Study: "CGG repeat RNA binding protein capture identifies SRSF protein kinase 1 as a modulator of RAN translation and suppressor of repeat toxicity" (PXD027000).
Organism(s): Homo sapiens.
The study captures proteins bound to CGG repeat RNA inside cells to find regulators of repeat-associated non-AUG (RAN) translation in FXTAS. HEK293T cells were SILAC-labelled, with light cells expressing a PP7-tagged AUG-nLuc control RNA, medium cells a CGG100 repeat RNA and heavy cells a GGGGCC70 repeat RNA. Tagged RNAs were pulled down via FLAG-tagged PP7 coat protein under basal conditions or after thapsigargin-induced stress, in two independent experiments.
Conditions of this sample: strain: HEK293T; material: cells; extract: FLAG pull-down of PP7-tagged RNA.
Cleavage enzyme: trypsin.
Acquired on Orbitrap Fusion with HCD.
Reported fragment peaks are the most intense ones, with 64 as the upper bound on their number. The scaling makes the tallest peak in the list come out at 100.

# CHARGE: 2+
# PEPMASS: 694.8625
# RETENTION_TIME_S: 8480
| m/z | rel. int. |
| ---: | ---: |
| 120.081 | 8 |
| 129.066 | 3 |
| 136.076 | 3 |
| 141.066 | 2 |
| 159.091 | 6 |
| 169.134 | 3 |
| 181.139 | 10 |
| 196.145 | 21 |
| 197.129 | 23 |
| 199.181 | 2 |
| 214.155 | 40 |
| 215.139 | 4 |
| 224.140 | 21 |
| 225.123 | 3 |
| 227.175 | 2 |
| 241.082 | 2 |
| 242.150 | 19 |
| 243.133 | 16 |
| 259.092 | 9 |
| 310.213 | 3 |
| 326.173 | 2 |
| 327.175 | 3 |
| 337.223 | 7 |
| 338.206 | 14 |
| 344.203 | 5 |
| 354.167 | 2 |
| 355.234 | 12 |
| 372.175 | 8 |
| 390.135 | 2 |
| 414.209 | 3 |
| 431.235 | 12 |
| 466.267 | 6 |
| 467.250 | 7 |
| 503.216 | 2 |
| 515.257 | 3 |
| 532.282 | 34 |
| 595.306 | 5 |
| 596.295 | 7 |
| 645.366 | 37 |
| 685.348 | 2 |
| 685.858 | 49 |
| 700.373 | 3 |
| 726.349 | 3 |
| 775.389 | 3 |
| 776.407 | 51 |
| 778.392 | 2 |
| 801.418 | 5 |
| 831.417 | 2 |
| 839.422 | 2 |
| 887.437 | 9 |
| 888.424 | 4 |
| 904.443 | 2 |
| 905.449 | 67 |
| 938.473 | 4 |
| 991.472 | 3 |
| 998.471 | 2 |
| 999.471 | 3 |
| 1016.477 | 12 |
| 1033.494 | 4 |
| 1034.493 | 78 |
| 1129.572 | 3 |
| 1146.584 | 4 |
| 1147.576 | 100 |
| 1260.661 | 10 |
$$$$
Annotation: 136.076: imm(Y), 181.139: y1, 197.129: LT-H2O internal, 199.181: LL-CO internal, 214.155: a2, 215.139: LT internal, 224.140: b2-H2O, 225.123: b2-NH3, 227.175: LL internal, 241.082: EE-H2O internal, 242.150: b2, 243.133: LE internal, 259.092: EE internal, 327.175: y2-NH3, 337.223: b3-H2O, 338.206: b3-NH3, 344.203: y2, 354.167: LEE-H2O internal, 355.234: b3, 372.175: LEE internal, 390.135: EEM internal, 414.209: y3-NH3, 431.235: y3, 466.267: b4-H2O, 467.250: b4-NH3, 503.216: LEEM internal, 515.257: y4-NH3, 532.282: y4, 595.306: b5-H2O, 596.295: b5-NH3, 645.366: y5, 685.858: parent-H2O^2+, 726.349: b6-H2O, 776.407: y6, 887.437: y7-H2O, 888.424: y7-NH3, 905.449: y7, 1016.477: y8-H2O, 1034.493: y8, 1129.572: y9-H2O, 1147.576: y9, 1260.661: y10
Candidate sequences:
#1 QLLEEMLTSYR(+6.02) (prob. 99%)
Elemental formula: C54[13C]6H99N15O20S
Theoretical neutral mass: 1387.7113 Da
Intensity explained: 89%
Bonds covered: 10 of 10
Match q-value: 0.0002
Protein: Protein phosphatase 1B (PPM1B, O75688)
Taxon: Homo sapiens
Residues the ladder does not order: none